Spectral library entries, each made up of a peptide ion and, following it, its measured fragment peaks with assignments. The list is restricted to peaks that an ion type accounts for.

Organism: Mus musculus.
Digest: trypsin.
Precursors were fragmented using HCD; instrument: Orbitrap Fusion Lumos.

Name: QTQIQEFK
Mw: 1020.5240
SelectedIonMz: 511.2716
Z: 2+
m_z: [502.261, 294.181, 664.365, 551.280, 341.145, 129.102, 534.257, 710.346, 147.112, 792.418, 101.070, 775.396, 120.081, 423.222, 213.086, 230.112, 893.475, 533.270, 405.212, 212.102, 581.303, 102.055, 130.086, 582.295, 242.150, 340.160, 202.118, 454.227, 387.707]
i: [100, 49, 47, 44, 40, 30, 30, 28, 23, 20, 20, 19, 18, 18, 16, 16, 14, 14, 14, 12, 12, 11, 11, 11, 9, 9, 9, 8, 8]
label: ["p-H2O²⁺", "y2", "y5", "y4", "b3-NH3", "y1-H2O", "y4-NH3", "b6-H2O", "y1", "y6", "a1", "y6-NH3", "imm. F", "y3", "b2-NH3", "b2", "y7", "y4-H2O", "y3-H2O", "b2-H2O", "b5-H2O", "imm. E", "y1-NH3", "b5-NH3", "int QI", "b3-H2O", "a2", "b4-NH3", "y6-H2O²⁺"]
Confidence: 0.99

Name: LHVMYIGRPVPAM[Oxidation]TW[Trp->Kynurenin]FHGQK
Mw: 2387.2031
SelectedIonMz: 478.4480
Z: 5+
m_z: [583.830, 251.149, 350.219, 616.323, 644.322, 481.258, 485.769, 907.437, 469.251, 332.193, 806.392, 527.743, 410.250, 534.294, 454.225, 544.609, 563.259, 667.874, 445.219, 611.789, 223.155, 579.790, 518.738, 408.194, 395.187, 495.743, 308.665, 582.297, 237.134, 1054.477, 816.405, 316.132, 292.129]
i: [100, 72, 60, 50, 42, 30, 29, 27, 27, 25, 23, 20, 17, 16, 15, 15, 13, 13, 12, 12, 10, 8, 8, 7, 7, 7, 7, 6, 5, 5, 5, 5, 5]
label: ["b10²⁺", "b2", "b3", "y5", "b5", "b4", "b8²⁺", "y7", "y4", "y3", "y6", "y8²⁺", "int GRPV", "b9²⁺", "y7²⁺", "y14³⁺", "y9²⁺", "b12²⁺", "y7-H2O²⁺", "y10²⁺", "a2", "y10-CH4SO²⁺", "y8-H2O²⁺", "y10³⁺", "y6-NH3²⁺", "y8-CH4SO²⁺", "y5²⁺", "y15³⁺", "int HV", "y8", "y14²⁺", "int PAM[Oxidation]", "int TW[Trp->Kynurenin]"]
Confidence: 0.90